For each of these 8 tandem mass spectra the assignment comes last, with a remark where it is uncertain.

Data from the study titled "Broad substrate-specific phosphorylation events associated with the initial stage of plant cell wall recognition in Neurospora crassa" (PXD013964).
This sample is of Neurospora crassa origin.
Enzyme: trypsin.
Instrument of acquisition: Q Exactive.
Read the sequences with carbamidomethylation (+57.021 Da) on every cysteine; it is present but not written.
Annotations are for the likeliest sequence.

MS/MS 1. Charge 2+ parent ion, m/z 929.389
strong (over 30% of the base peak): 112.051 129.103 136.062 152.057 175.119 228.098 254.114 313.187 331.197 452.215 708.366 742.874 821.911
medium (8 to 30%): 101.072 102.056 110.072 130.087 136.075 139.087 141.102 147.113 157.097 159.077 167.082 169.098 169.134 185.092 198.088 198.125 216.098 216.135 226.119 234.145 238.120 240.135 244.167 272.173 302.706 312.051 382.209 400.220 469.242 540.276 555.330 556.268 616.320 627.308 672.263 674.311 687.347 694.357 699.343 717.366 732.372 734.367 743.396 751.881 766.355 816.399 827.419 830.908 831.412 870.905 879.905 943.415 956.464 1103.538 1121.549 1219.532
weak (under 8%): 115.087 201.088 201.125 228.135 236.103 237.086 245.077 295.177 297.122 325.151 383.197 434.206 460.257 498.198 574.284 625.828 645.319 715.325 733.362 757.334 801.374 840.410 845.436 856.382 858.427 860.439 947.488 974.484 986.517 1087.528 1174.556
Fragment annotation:
| m/z | ion |
|---|---|
| 102.056 | E immonium |
| 129.103 | y1-H2O |
| 130.087 | y1-NH3 |
| 147.113 | y1 |
| 159.077 | b2 |
| 216.135 | y2-H2O |
| 228.098 | b3-H3PO4 |
| 234.145 | y2 |
| 313.187 | y3-H2O |
| 325.151 | b4-H3PO4 |
| 331.197 | y3 |
| 400.220 | y4-H3PO4 |
| 452.215 | b9-H3PO4++ |
| 460.257 | int(PSKF) |
| 498.198 | y4 |
| 540.276 | b6-H3PO4 |
| 574.284 | y6-H3PO4 |
| 645.319 | y7-H3PO4 |
| 672.263 | y6 |
| 674.311 | y12++ |
| 687.347 | b7-H3PO4 |
| 717.366 | y14-H3PO4++ |
| 766.355 | y14++ |
| 816.399 | b8-H3PO4 |
| 845.436 | y9-H3PO4 |
| 856.382 | y8 |
| 879.905 | prec-H3PO4++ |
| 943.415 | y9 |
| 974.484 | y10-H3PO4 |
| 1087.528 | b11-H3PO4 |
| 1121.549 | y11-H3PO4 |
| 1219.532 | y11 |
Match: SAS(+79.97)PSKFESLASSS(+79.97)PSK as its M+1 isotope, 90%; S(+79.97)ASPSKFESLASSS(+79.97)PSK as its M+1 isotope, 10%
Too few site-determining ions to place the modification firmly.
Chemical formula: C72H119N19O34P2; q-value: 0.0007; Order not fixed by the main ion series: S1-A2, P4-S5, F7-E8, L10-A11

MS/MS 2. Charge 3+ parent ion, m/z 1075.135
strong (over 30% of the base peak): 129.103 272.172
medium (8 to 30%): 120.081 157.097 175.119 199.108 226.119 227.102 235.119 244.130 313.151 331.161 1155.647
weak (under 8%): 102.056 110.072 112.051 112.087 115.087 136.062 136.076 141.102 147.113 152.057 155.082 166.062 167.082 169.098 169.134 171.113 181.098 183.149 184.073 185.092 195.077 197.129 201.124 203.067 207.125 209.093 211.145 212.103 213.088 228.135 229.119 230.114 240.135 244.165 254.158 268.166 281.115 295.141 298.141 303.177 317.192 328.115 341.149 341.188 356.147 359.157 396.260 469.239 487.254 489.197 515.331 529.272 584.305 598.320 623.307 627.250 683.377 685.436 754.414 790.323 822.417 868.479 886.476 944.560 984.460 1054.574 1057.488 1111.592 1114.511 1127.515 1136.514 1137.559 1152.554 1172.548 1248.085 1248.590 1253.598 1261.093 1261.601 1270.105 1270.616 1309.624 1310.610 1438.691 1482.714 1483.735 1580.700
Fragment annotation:
| m/z | ion |
|---|---|
| 102.056 | E immonium |
| 110.072 | H immonium |
| 112.087 | R-NH3 immonium |
| 120.081 | F immonium |
| 129.103 | a2 |
| 141.102 | int(AP-CO) |
| 157.097 | b2 |
| 169.098 | int(AP) |
| 169.134 | int(PV-CO) |
| 171.113 | int(VA) |
| 175.119 | y1 |
| 181.098 | int(TP-H2O) |
| 183.149 | int(PL-CO) |
| 185.092 | int(PD-CO) |
| 197.129 | int(PV) |
| 199.108 | int(TP) |
| 203.067 | int(SD) |
| 207.125 | int(PH-CO) |
| 209.093 | int(PE-H2O) |
| 211.145 | int(PL) |
| 213.088 | int(PD) |
| 226.119 | b3-H2O |
| 227.102 | int(PE) |
| 235.119 | int(PH) |
| 244.130 | b3 |
| 268.166 | int(PVA) |
| 272.172 | y2 |
| 298.141 | int(APE) |
| 328.115 | int(PDD) |
| 331.161 | a4 |
| 341.149 | b4-H2O |
| 341.188 | y3-H3PO4 |
| 356.147 | int(PEE) |
| 359.157 | b4 |
| 396.260 | int(KPVA) |
| 469.239 | b5-H2O |
| 487.254 | b5 |
| 529.272 | y5-H3PO4 |
| 584.305 | b6 |
| 623.307 | int(PVAPEE) |
| 627.250 | y5 |
| 683.377 | b7 |
| 754.414 | b8 |
| 886.476 | y8-H3PO4 |
| 984.460 | y8 |
| 1054.574 | y10-H3PO4 |
| 1152.554 | y10 |
| 1253.598 | y11 |
| 1309.624 | b13-H3PO4 |
| 1482.714 | y14-H3PO4 |
| 1580.700 | y14 |
Match: GVSDKPVAPEEMS(+79.97)PHPDDTPAPLFSTS(+79.97)PR as its M+2 isotope, 90%
Chemical formula: C133H207N35O52P2S; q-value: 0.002; Order not fixed by the main ion series: G1-V2, P9-H15, P16-D18, P20-A21, P22-F24, S25-S27

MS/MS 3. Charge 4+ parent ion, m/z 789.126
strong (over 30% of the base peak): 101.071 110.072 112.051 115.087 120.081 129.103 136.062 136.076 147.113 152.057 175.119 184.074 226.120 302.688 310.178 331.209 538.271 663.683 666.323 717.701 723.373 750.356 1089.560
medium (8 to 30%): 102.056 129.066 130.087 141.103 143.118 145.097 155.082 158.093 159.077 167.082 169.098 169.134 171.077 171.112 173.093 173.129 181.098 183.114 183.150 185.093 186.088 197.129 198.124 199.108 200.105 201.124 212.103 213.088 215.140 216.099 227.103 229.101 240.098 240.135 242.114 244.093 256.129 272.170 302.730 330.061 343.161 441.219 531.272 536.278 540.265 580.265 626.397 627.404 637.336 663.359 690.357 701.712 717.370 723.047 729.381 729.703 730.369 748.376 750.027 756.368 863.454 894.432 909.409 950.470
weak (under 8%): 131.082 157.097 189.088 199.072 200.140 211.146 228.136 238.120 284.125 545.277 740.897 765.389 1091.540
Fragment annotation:
| m/z | ion |
|---|---|
| 101.071 | Q immonium |
| 102.056 | E immonium |
| 110.072 | H immonium |
| 129.103 | y1-H2O |
| 130.087 | y1-NH3 |
| 131.082 | a2 |
| 136.076 | Y immonium |
| 147.113 | y1 |
| 159.077 | b2 |
| 242.114 | b3-H2O |
| 310.178 | y2 |
| 343.161 | b4-H2O |
| 441.219 | y3 |
| 538.271 | y4 |
| 637.336 | y5 |
| 748.376 | y6-NH3 |
| 765.389 | y6 |
| 950.470 | y8 |
Match: ASTTSQLS(+79.97)VDLEDEHGIPQIGQQVPMYK as its M+2 isotope, 40%; AST(+79.97)TSQLSVDLEDEHGIPQIGQQVPMYK as its M+2 isotope, 20%; ASTTS(+79.97)QLSVDLEDEHGIPQIGQQVPMYK as its M+2 isotope, 15%; ASTT(+79.97)SQLSVDLEDEHGIPQIGQQVPMYK as its M+2 isotope, 10%
Too few site-determining ions to place the modification firmly.

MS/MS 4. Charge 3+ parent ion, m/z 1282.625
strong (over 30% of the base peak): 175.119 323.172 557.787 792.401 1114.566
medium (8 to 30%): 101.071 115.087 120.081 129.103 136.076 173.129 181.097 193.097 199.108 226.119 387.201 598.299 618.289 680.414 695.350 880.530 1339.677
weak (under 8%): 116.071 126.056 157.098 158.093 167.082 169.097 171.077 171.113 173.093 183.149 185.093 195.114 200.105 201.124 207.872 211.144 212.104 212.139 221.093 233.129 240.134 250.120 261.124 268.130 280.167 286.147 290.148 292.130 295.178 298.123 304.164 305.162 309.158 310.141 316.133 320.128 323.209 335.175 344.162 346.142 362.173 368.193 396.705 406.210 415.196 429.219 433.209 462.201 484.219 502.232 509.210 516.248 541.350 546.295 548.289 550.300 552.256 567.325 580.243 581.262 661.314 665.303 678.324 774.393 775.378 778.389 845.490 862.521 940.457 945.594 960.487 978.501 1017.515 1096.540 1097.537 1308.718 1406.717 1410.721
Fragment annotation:
| m/z | ion |
|---|---|
| 101.071 | Q immonium |
| 120.081 | F immonium |
| 136.076 | Y immonium |
| 157.098 | int(PS-CO) |
| 158.093 | y1-NH3 |
| 167.082 | int(PS-H2O) |
| 169.097 | int(AP) |
| 171.113 | int(VA) |
| 173.129 | int(IS-CO) |
| 175.119 | y1 |
| 181.097 | int(PT-H2O) |
| 183.149 | int(LP-CO) |
| 185.093 | int(PS) |
| 195.114 | int(PP) |
| 199.108 | int(PT) |
| 200.105 | int(AQ) |
| 201.124 | int(IS) |
| 211.144 | int(LP) |
| 212.104 | int(PN) |
| 226.119 | int(PQ) |
| 233.129 | int(PY-CO) |
| 261.124 | int(PY) |
| 290.148 | y2 |
| 298.123 | int(PSM-H2O) |
| 309.158 | int(PPN) |
| 316.133 | int(PSM) |
| 320.128 | int(TM(+15.99)A) |
| 323.172 | int(PQP) |
| 344.162 | int(PYT-H2O) |
| 362.173 | int(PYT) |
| 387.201 | y3 |
| 396.705 | y7++ |
| 406.210 | int(PPPN) |
| 429.219 | int(LPSM) |
| 433.209 | b8++ |
| 484.219 | y4-NH3 |
| 509.210 | int(PYTM(+15.99)) |
| 557.787 | y10++ |
| 567.325 | b6-H3PO4 |
| 580.243 | int(PYTM(+15.99)A) |
| 581.262 | y5-NH3 |
| 598.299 | y5 |
| 618.289 | int(PPPNPD) |
| 665.303 | b6 |
| 678.324 | y6-NH3 |
| 680.414 | b7-H3PO4 |
| 695.350 | y6 |
| 774.393 | y7-H2O |
| 775.378 | y7-NH3 |
| 778.389 | b7 |
| 792.401 | y7 |
| 880.530 | b9-H3PO4 |
| 960.487 | b9-H2O |
| 978.501 | b9 |
| 1017.515 | y9 |
| 1097.537 | y10-NH3 |
| 1114.566 | y10 |
| 1339.677 | y12 |
| 1406.717 | b13 |
| 1410.721 | y13 |
Match: KAS(+79.97)VAQISLPSMLPTSFSPYTM(+15.99)APQPPQPPPNPDR as its M+2 isotope, 85%
Chemical formula: C168H264N43O54PS2; Order not fixed by the main ion series: K1-Q6, P10-L13, P14-M22, P24-Q25, P27-Q28, P31-N32

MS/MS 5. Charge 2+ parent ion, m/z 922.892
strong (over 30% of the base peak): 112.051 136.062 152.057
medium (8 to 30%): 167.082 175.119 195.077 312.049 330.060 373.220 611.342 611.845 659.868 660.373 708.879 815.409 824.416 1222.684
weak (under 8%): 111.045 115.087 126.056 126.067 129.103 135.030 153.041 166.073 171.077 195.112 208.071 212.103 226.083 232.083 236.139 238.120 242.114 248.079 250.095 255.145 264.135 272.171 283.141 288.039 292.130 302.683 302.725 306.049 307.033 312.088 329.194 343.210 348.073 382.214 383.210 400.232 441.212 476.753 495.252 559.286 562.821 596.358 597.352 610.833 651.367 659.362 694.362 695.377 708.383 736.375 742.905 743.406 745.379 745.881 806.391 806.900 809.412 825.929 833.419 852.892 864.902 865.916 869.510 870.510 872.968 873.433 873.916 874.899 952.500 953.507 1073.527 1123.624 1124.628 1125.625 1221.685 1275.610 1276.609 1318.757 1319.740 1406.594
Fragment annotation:
| m/z | ion |
|---|---|
| 175.119 | y1 |
| 238.120 | b3-H2O |
| 255.145 | y2-NH3 |
| 272.171 | y2 |
| 373.220 | y3 |
| 441.212 | b5 |
| 476.753 | y9-H3PO4++ |
| 559.286 | y5 |
| 952.500 | y9-H3PO4 |
| 953.507 | y9-H3PO4 M+1 |
Match: ASPNAVSS(+79.97)PRAS(+79.97)ADTPR as its M+1 isotope, 35%; AS(+79.97)PNAVSSPRAS(+79.97)ADTPR as its M+1 isotope, 10%; ASPNAVS(+79.97)SPRAS(+79.97)ADTPR as its M+1 isotope, 5%
Too few site-determining ions to place the modification firmly.

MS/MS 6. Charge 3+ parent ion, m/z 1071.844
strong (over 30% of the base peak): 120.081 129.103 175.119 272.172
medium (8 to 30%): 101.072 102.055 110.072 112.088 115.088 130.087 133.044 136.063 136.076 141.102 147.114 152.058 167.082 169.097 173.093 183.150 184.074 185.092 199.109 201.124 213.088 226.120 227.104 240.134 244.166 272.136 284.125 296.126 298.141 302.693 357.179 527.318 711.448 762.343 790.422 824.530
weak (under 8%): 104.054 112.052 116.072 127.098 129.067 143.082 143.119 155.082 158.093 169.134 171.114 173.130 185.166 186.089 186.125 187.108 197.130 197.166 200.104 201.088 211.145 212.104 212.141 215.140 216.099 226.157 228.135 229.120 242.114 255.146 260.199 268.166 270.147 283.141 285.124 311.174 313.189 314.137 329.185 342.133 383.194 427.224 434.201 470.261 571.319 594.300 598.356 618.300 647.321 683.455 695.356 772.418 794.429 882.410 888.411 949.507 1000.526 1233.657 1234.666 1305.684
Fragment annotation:
| m/z | ion |
|---|---|
| 101.072 | Q immonium |
| 110.072 | H immonium |
| 129.103 | y1-H2O |
| 130.087 | y1-NH3 |
| 141.102 | b3-H2O++ |
| 147.114 | y1 |
| 226.157 | y2-H2O |
| 244.166 | y2 |
| 313.189 | y3-H3PO4 |
| 527.318 | b5 |
| 594.300 | y6-H3PO4 |
| 598.356 | b6 |
| 683.455 | a7 |
| 711.448 | b7 |
| 790.422 | y8-H3PO4 |
| 824.530 | b8 |
| 888.411 | y8 |
Match: KLGLDAILGQSSTAVSNTDGKTS(+79.97)PVGSHS(+79.97)PK as its M+1 isotope, 45%; KLGLDAILGQSSTAVSNTDGKT(+79.97)SPVGSHS(+79.97)PK as its M+1 isotope, 10%; KLGLDAILGQSSTAVSNT(+79.97)DGKTSPVGSHS(+79.97)PK as its M+1 isotope, 5%; KLGLDAILGQSSTAVS(+79.97)NTDGKTSPVGSHS(+79.97)PK as its M+1 isotope, 5%
Too few site-determining ions to place the modification firmly.

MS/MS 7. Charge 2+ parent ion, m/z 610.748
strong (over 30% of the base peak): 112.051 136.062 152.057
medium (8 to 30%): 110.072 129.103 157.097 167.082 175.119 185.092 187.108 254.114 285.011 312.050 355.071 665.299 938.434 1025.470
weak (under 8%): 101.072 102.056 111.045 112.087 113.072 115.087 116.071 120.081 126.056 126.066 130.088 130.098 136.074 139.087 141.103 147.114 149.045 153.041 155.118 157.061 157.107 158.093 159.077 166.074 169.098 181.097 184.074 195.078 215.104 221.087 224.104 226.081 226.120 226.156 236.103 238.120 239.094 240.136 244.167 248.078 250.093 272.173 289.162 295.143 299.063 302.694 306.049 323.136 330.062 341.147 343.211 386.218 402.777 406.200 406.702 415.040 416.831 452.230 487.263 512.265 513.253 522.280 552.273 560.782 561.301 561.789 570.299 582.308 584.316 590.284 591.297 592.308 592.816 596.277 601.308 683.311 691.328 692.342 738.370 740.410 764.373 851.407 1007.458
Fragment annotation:
| m/z | ion |
|---|---|
| 112.087 | R-NH3 immonium |
| 136.074 | Y immonium |
| 157.097 | a2 |
| 157.107 | y1-H2O |
| 158.093 | y1-NH3 |
| 167.082 | b2-H2O |
| 175.119 | y1 |
| 185.092 | b2 |
| 254.114 | b3-H2O |
| 289.162 | y3 |
| 341.147 | b4-H3PO4 |
| 452.230 | y4 |
| 596.277 | y6 |
| 665.299 | y7-H2O |
| 683.311 | y7 |
| 764.373 | y8-H2O |
| 851.407 | y9-H3PO4 |
| 938.434 | y10-H3PO4 |
| 1025.470 | y11-H3PO4 |
Match: PSSS(+79.97)VSGSYGGR, 60%; PSSSVS(+79.97)GSYGGR, 30%; PSS(+79.97)SVSGSYGGR, 5%
Too few site-determining ions to place the modification firmly.

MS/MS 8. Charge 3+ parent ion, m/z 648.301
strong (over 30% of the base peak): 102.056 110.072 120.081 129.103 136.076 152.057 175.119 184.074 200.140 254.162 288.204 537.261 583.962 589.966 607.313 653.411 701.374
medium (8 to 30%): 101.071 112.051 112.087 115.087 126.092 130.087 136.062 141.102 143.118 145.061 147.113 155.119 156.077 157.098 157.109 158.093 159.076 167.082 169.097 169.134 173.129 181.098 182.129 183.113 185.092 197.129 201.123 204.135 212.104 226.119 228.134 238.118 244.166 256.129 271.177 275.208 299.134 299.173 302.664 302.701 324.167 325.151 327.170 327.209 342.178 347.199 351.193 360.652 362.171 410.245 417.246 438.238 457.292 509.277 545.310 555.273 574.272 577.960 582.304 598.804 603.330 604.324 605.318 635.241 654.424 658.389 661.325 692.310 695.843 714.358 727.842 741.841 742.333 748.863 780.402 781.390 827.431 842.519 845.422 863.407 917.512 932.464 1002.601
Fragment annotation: nothing assigned
Match: no peptide assigned